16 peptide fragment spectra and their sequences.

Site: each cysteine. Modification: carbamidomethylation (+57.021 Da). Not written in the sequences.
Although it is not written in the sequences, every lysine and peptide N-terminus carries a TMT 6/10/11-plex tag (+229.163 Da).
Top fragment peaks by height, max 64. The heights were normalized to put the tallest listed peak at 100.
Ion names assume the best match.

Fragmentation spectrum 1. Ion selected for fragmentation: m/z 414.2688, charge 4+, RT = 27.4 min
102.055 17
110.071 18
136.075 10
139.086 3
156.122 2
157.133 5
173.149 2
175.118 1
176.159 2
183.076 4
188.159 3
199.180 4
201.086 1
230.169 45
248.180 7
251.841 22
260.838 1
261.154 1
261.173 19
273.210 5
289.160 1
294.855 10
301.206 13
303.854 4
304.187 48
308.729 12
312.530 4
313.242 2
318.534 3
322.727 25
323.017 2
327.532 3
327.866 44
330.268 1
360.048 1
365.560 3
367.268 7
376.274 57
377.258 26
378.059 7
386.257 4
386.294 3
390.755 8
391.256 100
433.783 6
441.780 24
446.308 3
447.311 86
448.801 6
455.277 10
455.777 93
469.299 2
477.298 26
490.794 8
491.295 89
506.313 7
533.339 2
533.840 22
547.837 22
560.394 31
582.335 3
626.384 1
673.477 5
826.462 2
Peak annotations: [(391.26, "b3²⁺"), (455.78, "b4²⁺"), (491.30, "b5²⁺"), (447.31, "y2"), (376.27, "y1"), (304.19, "b4³⁺"), (230.17, "whole tag"), (327.87, "b5³⁺"), (560.39, "y3"), (322.73, "b2²⁺"), (547.84, "b6²⁺"), (261.17, "b3³⁺"), (110.07, "Imm-H"), (102.06, "Imm-E"), (673.48, "y4"), (183.08, "EA-H2O internal"), (365.56, "b6³⁺"), (201.09, "EA internal")]
Potential peptides:
1) GKHEALLAK 0.99
Modifications: only the fixed ones | Bonds covered: 7 of 8 | Measured neutral mass: 1653.046 Da

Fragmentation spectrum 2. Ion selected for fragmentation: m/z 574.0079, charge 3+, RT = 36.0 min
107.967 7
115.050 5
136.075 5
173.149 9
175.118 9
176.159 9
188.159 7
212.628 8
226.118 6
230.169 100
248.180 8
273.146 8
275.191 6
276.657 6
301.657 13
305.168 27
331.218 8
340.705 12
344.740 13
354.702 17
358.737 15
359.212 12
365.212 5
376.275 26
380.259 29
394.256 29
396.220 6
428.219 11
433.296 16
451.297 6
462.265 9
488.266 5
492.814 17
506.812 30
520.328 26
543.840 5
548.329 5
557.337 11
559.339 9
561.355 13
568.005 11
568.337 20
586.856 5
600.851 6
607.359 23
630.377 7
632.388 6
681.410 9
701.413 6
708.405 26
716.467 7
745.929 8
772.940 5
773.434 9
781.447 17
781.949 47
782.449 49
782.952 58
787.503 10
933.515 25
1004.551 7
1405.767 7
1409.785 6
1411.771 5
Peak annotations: [(230.17, "whole tag"), (506.81, "b5²⁺"), (394.26, "b3²⁺"), (708.41, "y5"), (376.28, "y1"), (520.33, "y3"), (933.52, "y7"), (607.36, "y4"), (568.34, "parent-NH3³⁺"), (433.30, "y2"), (358.74, "b2²⁺"), (359.21, "b1"), (557.34, "b6²⁺"), (568.01, "parent-H2O³⁺"), (787.50, "b3"), (681.41, "y9²⁺"), (331.22, "a1"), (716.47, "b2"), (1004.55, "y8"), (600.85, "b7²⁺"), (548.33, "b6-H2O²⁺")]
Potential peptides:
1) EKAPQTSSGK 0.99
Modifications: only the fixed ones | Bonds covered: 8 of 9 | Measured neutral mass: 1719.002 Da

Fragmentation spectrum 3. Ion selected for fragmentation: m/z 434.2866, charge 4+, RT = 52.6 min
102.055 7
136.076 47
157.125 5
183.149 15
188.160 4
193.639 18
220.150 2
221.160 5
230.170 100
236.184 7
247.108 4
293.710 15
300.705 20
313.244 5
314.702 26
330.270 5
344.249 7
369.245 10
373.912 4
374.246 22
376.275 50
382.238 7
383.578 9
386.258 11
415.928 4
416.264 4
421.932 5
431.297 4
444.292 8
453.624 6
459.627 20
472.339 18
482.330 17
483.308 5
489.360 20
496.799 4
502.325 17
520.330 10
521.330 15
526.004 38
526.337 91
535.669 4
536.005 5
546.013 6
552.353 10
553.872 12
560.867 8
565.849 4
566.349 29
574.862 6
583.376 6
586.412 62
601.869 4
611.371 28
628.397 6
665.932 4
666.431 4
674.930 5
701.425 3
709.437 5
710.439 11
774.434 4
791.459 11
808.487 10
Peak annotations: [(230.17, "whole tag"), (586.41, "y3"), (376.28, "y1"), (136.08, "Imm-Y"), (566.35, "b5-NH3²⁺"), (611.37, "b3-NH3"), (314.70, "b3²⁺"), (489.36, "y2"), (472.34, "y4²⁺"), (193.64, "b1²⁺"), (482.33, "b2-NH3"), (293.71, "y3²⁺"), (521.33, "YK internal"), (553.87, "y5²⁺"), (791.46, "b4"), (383.58, "b5³⁺"), (102.06, "Imm-E"), (628.40, "b3"), (574.86, "b5²⁺"), (453.62, "b7³⁺"), (674.93, "y7²⁺"), (416.26, "b6³⁺ isotope"), (415.93, "b6³⁺"), (666.43, "y7-H2O²⁺ isotope"), (774.43, "b4-NH3"), (665.93, "y7-H2O²⁺")]
Potential peptides:
1) RLEYKPIK 0.99
Modifications: only the fixed ones | Bonds covered: 6 of 7 | Measured neutral mass: 1733.117 Da

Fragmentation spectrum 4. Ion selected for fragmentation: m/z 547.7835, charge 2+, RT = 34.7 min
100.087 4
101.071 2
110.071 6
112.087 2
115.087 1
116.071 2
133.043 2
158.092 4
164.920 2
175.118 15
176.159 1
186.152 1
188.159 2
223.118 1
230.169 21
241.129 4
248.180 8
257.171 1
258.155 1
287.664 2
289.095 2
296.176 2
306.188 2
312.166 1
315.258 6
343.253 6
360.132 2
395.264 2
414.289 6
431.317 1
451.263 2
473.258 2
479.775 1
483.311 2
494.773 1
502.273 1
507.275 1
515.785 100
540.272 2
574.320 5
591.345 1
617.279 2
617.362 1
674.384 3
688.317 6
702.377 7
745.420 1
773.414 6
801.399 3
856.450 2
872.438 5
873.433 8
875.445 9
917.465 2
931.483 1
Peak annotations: [(515.79, "parent-CH4SO²⁺"), (230.17, "whole tag"), (175.12, "y1"), (702.38, "b4"), (343.25, "b1"), (414.29, "b2"), (688.32, "y6-CH4SO"), (773.41, "b5"), (315.26, "a1"), (574.32, "b3"), (158.09, "y1-NH3"), (674.38, "a4"), (112.09, "Imm-R-NH3"), (101.07, "Imm-Q"), (856.45, "b6-CH4SO"), (133.04, "Imm-C(cam)"), (617.28, "y5-CH4SO"), (258.16, "y2-CH4SO"), (745.42, "a5")]
Potential peptides:
1) LACQAM[+15.9949]R 0.99
Modifications: oxidation on M6 | Bonds covered: 6 of 6 | Measured neutral mass: 1093.552 Da

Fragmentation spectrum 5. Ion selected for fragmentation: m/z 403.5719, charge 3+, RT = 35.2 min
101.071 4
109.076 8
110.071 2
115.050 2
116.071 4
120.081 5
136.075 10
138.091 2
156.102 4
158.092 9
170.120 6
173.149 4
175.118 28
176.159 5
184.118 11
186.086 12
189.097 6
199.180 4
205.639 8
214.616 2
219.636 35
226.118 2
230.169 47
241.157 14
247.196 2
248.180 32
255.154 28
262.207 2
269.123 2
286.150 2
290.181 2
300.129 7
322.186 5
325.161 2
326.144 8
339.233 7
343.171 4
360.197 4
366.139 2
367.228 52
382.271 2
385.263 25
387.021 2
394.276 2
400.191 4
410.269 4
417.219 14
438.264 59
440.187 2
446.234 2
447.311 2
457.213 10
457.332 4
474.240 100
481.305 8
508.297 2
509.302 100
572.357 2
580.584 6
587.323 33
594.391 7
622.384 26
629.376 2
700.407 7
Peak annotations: [(509.30, "b3"), (474.24, "y5"), (438.26, "b2"), (367.23, "b1"), (230.17, "whole tag"), (219.64, "b2²⁺"), (587.32, "y6"), (255.15, "b3²⁺"), (175.12, "y1"), (622.38, "b4"), (417.22, "y4"), (186.09, "GQ internal"), (184.12, "b1²⁺"), (457.21, "y5-NH3"), (158.09, "y1-NH3"), (481.31, "a3"), (700.41, "y7"), (594.39, "a4"), (339.23, "a1"), (300.13, "GGGQ internal"), (360.20, "y3"), (410.27, "a2"), (101.07, "Imm-Q"), (400.19, "y4-NH3"), (343.17, "y3-NH3"), (110.07, "Imm-H"), (286.15, "y2-NH3"), (115.05, "GG internal")]
Potential peptides:
1) HAALLGGGQR 0.99
Modifications: only the fixed ones | Bonds covered: 8 of 9 | Measured neutral mass: 1207.694 Da

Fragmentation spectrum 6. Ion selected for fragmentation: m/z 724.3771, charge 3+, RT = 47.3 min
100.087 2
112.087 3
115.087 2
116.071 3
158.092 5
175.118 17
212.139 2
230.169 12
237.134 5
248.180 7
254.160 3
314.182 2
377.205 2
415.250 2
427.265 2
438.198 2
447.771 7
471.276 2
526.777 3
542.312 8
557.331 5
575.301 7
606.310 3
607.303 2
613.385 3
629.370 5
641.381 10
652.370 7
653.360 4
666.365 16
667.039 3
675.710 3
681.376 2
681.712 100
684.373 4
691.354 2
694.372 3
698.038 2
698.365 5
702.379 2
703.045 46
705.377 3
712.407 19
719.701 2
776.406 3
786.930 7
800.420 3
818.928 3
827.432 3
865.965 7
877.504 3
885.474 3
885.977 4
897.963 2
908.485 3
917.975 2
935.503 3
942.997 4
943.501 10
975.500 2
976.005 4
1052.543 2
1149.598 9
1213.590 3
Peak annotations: [(703.05, "parent-CH4SO³⁺"), (712.41, "y7-CH4SO"), (175.12, "y1"), (230.17, "whole tag"), (641.38, "b5-CH4SO"), (1149.60, "y11-CH4SO"), (542.31, "b4-CH4SO"), (786.93, "y15-CH4SO²⁺"), (865.97, "y17-CH4SO²⁺"), (575.30, "y11-CH4SO²⁺"), (158.09, "y1-NH3"), (698.37, "b11²⁺"), (629.37, "y6"), (818.93, "y15²⁺"), (776.41, "y7"), (112.09, "Imm-R-NH3"), (1213.59, "y11"), (606.31, "b4"), (705.38, "b5"), (827.43, "y8-CH4SO"), (471.28, "b3-CH4SO"), (897.96, "y17²⁺"), (607.30, "y11²⁺"), (1052.54, "y10-CH4SO"), (377.21, "b1"), (427.27, "y4-NH3"), (314.18, "y3-NH3")]
Potential peptides:
1) M[+15.9949]GTAVPRPPQDM[+15.9949]GQLGVR 0.90
Modifications: oxidation on M1 and oxidation on M12 | Bonds covered: 8 of 17 | Measured neutral mass: 2170.109 Da

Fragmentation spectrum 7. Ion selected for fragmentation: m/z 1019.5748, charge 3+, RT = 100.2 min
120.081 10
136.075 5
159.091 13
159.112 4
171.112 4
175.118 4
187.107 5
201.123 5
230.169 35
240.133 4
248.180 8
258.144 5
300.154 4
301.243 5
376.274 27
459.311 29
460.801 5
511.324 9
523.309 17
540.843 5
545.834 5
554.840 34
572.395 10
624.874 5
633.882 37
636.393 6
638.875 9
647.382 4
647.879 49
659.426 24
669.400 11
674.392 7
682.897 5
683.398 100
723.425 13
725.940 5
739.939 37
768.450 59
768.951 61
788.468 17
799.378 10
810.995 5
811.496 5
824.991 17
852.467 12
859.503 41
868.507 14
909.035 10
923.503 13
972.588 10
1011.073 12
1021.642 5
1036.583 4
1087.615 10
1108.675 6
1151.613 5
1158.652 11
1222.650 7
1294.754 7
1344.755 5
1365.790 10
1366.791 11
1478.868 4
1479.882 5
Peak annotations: [(683.40, "b8²⁺"), (768.95, "b10²⁺ isotope"), (768.45, "b10²⁺"), (647.88, "b7²⁺"), (859.50, "b12-H2O²⁺"), (739.94, "b9²⁺"), (230.17, "whole tag"), (554.84, "b6²⁺"), (459.31, "y2-CH4SO"), (376.27, "y1"), (659.43, "y4-CH4SO"), (788.47, "y5-CH4SO"), (824.99, "b11²⁺"), (523.31, "y2"), (868.51, "b12²⁺"), (159.09, "Imm-W"), (723.43, "y4"), (923.50, "y6"), (1011.07, "b15²⁺"), (852.47, "y5"), (1158.65, "b18-H2O²⁺"), (1366.79, "b8 isotope"), (1087.62, "y8-CH4SO"), (1365.79, "b8"), (909.04, "b13-H2O²⁺"), (572.40, "y3-CH4SO"), (972.59, "y7-CH4SO"), (638.88, "b7-H2O²⁺"), (511.32, "b5²⁺"), (1222.65, "y9"), (1294.75, "b7"), (674.39, "b8-H2O²⁺"), (1108.68, "b6"), (636.39, "y3"), (187.11, "SV internal"), (1344.76, "y11-CH4SO"), (258.14, "GLS internal"), (545.83, "b6-H2O²⁺"), (1151.61, "y8"), (1021.64, "b5"), (201.12, "LS internal"), (460.80, "b4²⁺"), (136.08, "Imm-Y"), (1479.88, "b9 isotope"), (240.13, "GLS-H2O internal"), (300.15, "ADL internal"), (159.11, "SV-CO internal"), (1478.87, "b9"), (171.11, "IG internal"), (1036.58, "y7")]
Potential peptides:
1) LKGYTSWAIGLSVADLAESIM[+15.9949]K 0.99
Modifications: oxidation on M21 | Bonds covered: 18 of 21 | Measured neutral mass: 3055.703 Da

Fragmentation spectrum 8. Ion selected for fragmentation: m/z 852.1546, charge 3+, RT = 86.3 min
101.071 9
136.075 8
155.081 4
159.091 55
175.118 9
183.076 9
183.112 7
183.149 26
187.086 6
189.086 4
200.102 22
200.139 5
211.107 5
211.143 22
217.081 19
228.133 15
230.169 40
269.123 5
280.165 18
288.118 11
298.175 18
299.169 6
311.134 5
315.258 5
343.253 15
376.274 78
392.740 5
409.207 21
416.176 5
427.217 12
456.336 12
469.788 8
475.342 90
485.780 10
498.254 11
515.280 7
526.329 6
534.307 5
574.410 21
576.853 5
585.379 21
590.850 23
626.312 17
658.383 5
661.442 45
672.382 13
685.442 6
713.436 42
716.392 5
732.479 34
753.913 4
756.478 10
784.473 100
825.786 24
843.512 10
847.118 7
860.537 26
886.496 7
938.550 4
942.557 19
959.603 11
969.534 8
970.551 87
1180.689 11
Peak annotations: [(784.47, "b5"), (475.34, "y2"), (970.55, "b6"), (376.27, "y1"), (159.09, "Imm-W"), (661.44, "y4"), (713.44, "b4"), (230.17, "whole tag"), (732.48, "y5"), (183.15, "PL-CO internal"), (860.54, "y6"), (200.10, "QA internal"), (211.14, "PL internal"), (585.38, "b3"), (574.41, "y3"), (942.56, "a6"), (217.08, "SE internal"), (280.17, "PLS-H2O internal"), (298.18, "PLS internal"), (626.31, "PLSEAQ internal"), (343.25, "b1"), (228.13, "QV internal"), (456.34, "b2"), (427.22, "PLSE internal"), (288.12, "SEA internal"), (1180.69, "b8"), (959.60, "y7"), (498.25, "PLSEA internal"), (843.51, "y6-NH3"), (756.48, "a5"), (101.07, "Imm-Q"), (299.17, "AQV internal"), (685.44, "a4"), (315.26, "a1"), (200.14, "QV-CO internal"), (416.18, "SEAQ internal"), (189.09, "SE-CO internal")]
Potential peptides:
1) LLEQAWPLSEAQVQASVVK 0.99
Modifications: only the fixed ones | Bonds covered: 14 of 18 | Measured neutral mass: 2553.442 Da

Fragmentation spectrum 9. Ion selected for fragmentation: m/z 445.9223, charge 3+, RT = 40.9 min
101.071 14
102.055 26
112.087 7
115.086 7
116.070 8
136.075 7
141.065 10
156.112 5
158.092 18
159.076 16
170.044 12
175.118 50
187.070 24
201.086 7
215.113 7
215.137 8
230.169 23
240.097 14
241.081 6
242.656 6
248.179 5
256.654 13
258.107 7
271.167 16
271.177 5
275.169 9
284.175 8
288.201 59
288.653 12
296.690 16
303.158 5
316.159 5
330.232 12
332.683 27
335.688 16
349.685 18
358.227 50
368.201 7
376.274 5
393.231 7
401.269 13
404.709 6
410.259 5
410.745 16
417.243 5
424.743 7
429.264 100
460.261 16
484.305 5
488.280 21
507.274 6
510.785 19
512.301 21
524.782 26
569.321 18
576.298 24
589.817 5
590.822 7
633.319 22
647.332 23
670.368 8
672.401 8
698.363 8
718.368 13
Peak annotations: [(288.20, "y2"), (175.12, "y1"), (332.68, "b3²⁺"), (102.06, "Imm-E"), (524.78, "b7²⁺"), (230.17, "whole tag"), (647.33, "b3-NH3"), (488.28, "y4"), (158.09, "y1-NH3"), (460.26, "b6²⁺"), (718.37, "b4-NH3"), (275.17, "b2²⁺"), (672.40, "y6"), (368.20, "b4²⁺"), (424.74, "b5²⁺"), (136.08, "Imm-Y"), (393.23, "b1"), (112.09, "Imm-R-NH3"), (417.24, "y3"), (271.18, "y2-NH3")]
Potential peptides:
1) YRDAIAEIR 0.99
Modifications: only the fixed ones | Bonds covered: 8 of 8 | Measured neutral mass: 1334.745 Da

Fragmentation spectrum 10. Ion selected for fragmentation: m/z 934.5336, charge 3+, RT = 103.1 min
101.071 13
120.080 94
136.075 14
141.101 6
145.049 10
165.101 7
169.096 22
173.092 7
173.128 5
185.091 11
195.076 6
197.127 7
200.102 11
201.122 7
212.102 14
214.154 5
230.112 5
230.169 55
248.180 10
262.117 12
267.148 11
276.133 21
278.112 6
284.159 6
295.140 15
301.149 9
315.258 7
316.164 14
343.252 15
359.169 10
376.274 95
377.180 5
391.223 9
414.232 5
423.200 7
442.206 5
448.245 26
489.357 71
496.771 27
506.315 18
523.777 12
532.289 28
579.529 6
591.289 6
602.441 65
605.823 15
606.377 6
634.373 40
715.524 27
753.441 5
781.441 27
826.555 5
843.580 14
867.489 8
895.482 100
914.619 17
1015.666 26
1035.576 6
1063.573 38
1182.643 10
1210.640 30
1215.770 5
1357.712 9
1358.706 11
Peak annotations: [(895.48, "b5"), (376.27, "y1"), (120.08, "Imm-F"), (489.36, "y2"), (602.44, "y3"), (230.17, "whole tag"), (634.37, "b3"), (1063.57, "b7"), (1210.64, "b8"), (781.44, "b4"), (715.52, "y4"), (1015.67, "y7"), (169.10, "PA internal"), (276.13, "QF internal"), (506.32, "b2"), (914.62, "y6"), (343.25, "b1"), (295.14, "FF internal"), (212.10, "NP internal"), (843.58, "y5"), (316.16, "PAF internal"), (136.08, "Imm-Y"), (101.07, "Imm-Q"), (262.12, "FN internal"), (267.15, "FF-CO internal"), (200.10, "AQ internal"), (1358.71, "b9 isotope"), (1182.64, "a8"), (359.17, "FNP internal"), (301.15, "TAQ internal"), (1357.71, "b9"), (867.49, "a5"), (315.26, "a1"), (201.12, "TV internal"), (423.20, "FFQ internal"), (173.09, "TA internal"), (141.10, "PA-CO internal"), (591.29, "PAFFQ internal"), (1035.58, "a7"), (606.38, "a3"), (1215.77, "y9"), (826.56, "y5-NH3"), (377.18, "FQT internal"), (753.44, "a4"), (230.11, "QT internal"), (414.23, "TAQI internal"), (173.13, "TV-CO internal")]
Potential peptides:
1) LYQFNPAFFQTTVTAQILLK 0.99
Modifications: only the fixed ones | Bonds covered: 16 of 19 | Measured neutral mass: 2800.579 Da

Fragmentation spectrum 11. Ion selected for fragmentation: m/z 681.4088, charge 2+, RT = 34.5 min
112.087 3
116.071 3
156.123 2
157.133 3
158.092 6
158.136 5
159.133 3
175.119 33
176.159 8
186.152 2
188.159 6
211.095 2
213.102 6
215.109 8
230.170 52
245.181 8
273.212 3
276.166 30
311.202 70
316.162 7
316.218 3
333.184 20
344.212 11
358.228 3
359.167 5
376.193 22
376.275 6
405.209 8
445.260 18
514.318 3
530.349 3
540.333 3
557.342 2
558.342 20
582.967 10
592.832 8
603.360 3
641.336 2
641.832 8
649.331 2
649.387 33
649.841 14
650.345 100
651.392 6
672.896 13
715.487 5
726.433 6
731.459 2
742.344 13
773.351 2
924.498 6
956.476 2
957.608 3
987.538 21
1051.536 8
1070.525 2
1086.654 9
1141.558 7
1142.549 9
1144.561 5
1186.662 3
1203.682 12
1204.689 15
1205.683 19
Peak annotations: [(230.17, "whole tag"), (175.12, "y1"), (276.17, "y2"), (672.90, "parent-NH3²⁺"), (1086.65, "b5"), (405.21, "y3"), (158.09, "y1-NH3"), (715.49, "b2"), (358.23, "b1"), (957.61, "b4"), (112.09, "Imm-R-NH3")]
Potential peptides:
1) QKIEETR 0.95
Modifications: only the fixed ones | Bonds covered: 5 of 6 | Measured neutral mass: 1360.803 Da

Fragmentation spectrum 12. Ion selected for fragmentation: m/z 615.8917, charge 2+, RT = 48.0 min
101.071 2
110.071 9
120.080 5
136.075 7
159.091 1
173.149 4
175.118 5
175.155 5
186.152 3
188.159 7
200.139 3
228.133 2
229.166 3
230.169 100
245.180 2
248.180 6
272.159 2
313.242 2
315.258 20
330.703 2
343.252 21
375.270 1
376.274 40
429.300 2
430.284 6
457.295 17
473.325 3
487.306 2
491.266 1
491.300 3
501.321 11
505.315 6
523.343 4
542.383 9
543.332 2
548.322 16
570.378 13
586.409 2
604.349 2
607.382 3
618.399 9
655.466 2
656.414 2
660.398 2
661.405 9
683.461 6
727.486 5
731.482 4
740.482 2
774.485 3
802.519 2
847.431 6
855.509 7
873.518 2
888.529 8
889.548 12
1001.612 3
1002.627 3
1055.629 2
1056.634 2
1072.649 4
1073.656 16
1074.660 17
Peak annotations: [(230.17, "whole tag"), (376.27, "y1"), (343.25, "b1"), (315.26, "a1"), (457.30, "b2"), (548.32, "y3"), (570.38, "b3"), (661.41, "y4"), (542.38, "a3"), (888.53, "y6"), (855.51, "b6"), (683.46, "b4"), (774.49, "y5"), (491.30, "y2"), (607.38, "parent-NH3²⁺"), (429.30, "a2"), (655.47, "a4"), (740.48, "b5")]
Potential peptides:
1) LNLIGDK 0.99
Modifications: only the fixed ones | Bonds covered: 6 of 6 | Measured neutral mass: 1229.769 Da

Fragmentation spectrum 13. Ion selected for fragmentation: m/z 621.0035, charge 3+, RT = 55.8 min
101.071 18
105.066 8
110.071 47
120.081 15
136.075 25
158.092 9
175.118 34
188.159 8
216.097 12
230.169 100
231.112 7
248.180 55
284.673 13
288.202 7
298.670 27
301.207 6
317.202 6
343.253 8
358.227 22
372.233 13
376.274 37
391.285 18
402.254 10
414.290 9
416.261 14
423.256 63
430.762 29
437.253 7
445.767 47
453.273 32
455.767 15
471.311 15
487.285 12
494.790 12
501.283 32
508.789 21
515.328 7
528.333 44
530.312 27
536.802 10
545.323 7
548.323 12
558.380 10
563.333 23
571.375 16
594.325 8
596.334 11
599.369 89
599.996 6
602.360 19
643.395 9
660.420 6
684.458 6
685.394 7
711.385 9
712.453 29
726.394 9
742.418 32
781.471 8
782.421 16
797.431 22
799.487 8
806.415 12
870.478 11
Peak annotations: [(230.17, "whole tag"), (599.37, "b4"), (528.33, "b3"), (175.12, "y1"), (742.42, "y7-CH4SO"), (712.45, "b5"), (358.23, "b1"), (602.36, "y5"), (101.07, "Imm-Q"), (571.38, "a4"), (471.31, "b2"), (416.26, "y3"), (806.42, "y7"), (870.48, "y8-CH4SO"), (158.09, "y1-NH3"), (781.47, "b6-H2O"), (799.49, "b6"), (288.20, "y2"), (515.33, "y4"), (685.39, "y6-CH4SO"), (684.46, "a5")]
Potential peptides:
1) QLGAISQQGM[+15.9949]SVQLR 0.90
Modifications: oxidation on M10 | Bonds covered: 12 of 14 | Measured neutral mass: 1859.989 Da

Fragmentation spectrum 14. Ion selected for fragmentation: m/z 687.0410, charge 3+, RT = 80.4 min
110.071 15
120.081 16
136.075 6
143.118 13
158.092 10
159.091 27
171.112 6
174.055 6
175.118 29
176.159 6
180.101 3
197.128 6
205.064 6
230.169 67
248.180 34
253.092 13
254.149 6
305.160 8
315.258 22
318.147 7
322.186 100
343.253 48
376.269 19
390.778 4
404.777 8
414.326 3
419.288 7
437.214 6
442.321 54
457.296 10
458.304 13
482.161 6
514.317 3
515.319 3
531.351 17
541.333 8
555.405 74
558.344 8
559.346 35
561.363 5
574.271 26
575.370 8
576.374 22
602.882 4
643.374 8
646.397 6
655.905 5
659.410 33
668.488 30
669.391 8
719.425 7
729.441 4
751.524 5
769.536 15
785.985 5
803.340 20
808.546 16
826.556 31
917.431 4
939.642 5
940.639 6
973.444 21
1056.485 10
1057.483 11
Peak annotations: [(322.19, "y2"), (555.41, "b3"), (230.17, "whole tag"), (442.32, "b2"), (343.25, "b1"), (826.56, "b6"), (668.49, "b4"), (175.12, "y1"), (574.27, "y4"), (315.26, "a1"), (973.44, "y8"), (803.34, "y6"), (120.08, "Imm-F"), (808.55, "b6-H2O"), (769.54, "b5"), (110.07, "Imm-H"), (143.12, "GL-CO internal"), (253.09, "DH internal"), (1057.48, "y9-CH4SO isotope"), (158.09, "y1-NH3"), (1056.49, "y9-CH4SO"), (305.16, "y2-NH3"), (318.15, "GLM[+15.9949] internal"), (171.11, "GL internal"), (437.21, "y3"), (482.16, "NDHD internal"), (205.06, "M[+15.9949]G internal"), (751.52, "b5-H2O"), (939.64, "b7"), (414.33, "a2")]
Potential peptides:
1) IVLLTGLM[+15.9949]GINDHDFR 0.99
Modifications: oxidation on M8 | Bonds covered: 13 of 15 | Measured neutral mass: 2058.101 Da

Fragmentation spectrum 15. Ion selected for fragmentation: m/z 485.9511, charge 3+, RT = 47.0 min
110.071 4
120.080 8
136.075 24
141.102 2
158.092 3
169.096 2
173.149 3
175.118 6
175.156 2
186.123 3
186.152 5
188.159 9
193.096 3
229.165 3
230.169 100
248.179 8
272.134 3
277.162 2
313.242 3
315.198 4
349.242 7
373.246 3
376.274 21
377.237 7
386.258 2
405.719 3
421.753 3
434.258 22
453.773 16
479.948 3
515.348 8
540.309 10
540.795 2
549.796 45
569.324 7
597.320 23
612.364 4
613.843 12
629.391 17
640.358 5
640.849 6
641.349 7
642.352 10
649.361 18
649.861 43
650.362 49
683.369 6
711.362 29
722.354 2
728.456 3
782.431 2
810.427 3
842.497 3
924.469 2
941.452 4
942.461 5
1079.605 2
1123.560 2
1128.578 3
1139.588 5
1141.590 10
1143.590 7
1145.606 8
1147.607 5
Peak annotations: [(230.17, "whole tag"), (711.36, "b4"), (136.08, "Imm-Y"), (597.32, "b3"), (434.26, "b2"), (376.27, "y1"), (629.39, "y3-NH3"), (540.31, "y7²⁺"), (120.08, "Imm-F"), (515.35, "y2-NH3"), (349.24, "a1"), (377.24, "b1"), (569.32, "a3"), (683.37, "a4"), (315.20, "y3-NH3²⁺"), (810.43, "b5"), (842.50, "y5-NH3"), (479.95, "parent-H2O³⁺"), (421.75, "y5-NH3²⁺"), (373.25, "y4²⁺"), (728.46, "y4-NH3"), (540.80, "b7²⁺"), (1079.61, "y7"), (782.43, "a5"), (924.47, "b6")]
Potential peptides:
1) FGYNVNRK 0.99
Modifications: only the fixed ones | Bonds covered: 7 of 7 | Measured neutral mass: 1454.831 Da

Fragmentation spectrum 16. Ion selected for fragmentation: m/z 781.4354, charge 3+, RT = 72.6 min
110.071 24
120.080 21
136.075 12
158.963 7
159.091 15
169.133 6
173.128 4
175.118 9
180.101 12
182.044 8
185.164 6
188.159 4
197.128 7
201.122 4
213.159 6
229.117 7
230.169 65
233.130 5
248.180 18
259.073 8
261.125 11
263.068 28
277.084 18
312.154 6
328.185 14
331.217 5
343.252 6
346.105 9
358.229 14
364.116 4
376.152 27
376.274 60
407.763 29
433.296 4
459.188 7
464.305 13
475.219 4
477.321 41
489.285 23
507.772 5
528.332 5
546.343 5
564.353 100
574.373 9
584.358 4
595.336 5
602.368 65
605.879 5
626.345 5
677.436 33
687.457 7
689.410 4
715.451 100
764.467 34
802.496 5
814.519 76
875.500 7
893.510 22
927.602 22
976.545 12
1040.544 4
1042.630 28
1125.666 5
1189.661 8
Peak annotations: [(564.35, "y3"), (715.45, "b5"), (814.52, "b6"), (230.17, "whole tag"), (602.37, "b4"), (376.27, "y1"), (477.32, "y2"), (764.47, "y5"), (677.44, "y4"), (1042.63, "b8"), (263.07, "DM[+15.9949] internal"), (376.15, "IDM[+15.9949] internal"), (489.29, "b3"), (927.60, "b7"), (893.51, "y6"), (277.08, "M[+15.9949]E internal"), (328.19, "VID internal"), (976.55, "y7-CH4SO"), (261.13, "M[+15.9949]L internal"), (574.37, "a4"), (346.11, "M[+15.9949]ES-H2O internal"), (1189.66, "b9"), (259.07, "M[+15.9949]E-H2O internal"), (687.46, "a5"), (229.12, "ID internal"), (875.50, "y6-H2O"), (213.16, "IV internal"), (185.16, "IV-CO internal"), (1125.67, "b9-CH4SO"), (331.22, "b1"), (233.13, "M[+15.9949]L-CO internal"), (546.34, "y3-H2O"), (201.12, "SI internal"), (173.13, "SI-CO internal"), (364.12, "M[+15.9949]ES internal"), (1040.54, "y7"), (475.22, "VIDM[+15.9949] internal"), (584.36, "b4-H2O")]
Potential peptides:
1) TGTIIVIDM[+15.9949]LM[+15.9949]ESISTK 0.99
Modifications: oxidation on M9 and oxidation on M11 | Bonds covered: 15 of 16 | Measured neutral mass: 2341.284 Da

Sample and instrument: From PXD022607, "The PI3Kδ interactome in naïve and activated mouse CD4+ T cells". Organism(s): Mus musculus. Sample details: material: CD4+ T cell blasts; extract: streptavidin affinity purification; mixed: p110δ-AviTag vs control pull-down, unstimulated vs TCR-stimulated. The proteins underwent trypsin digestion. Acquired on Q Exactive Plus with HCD.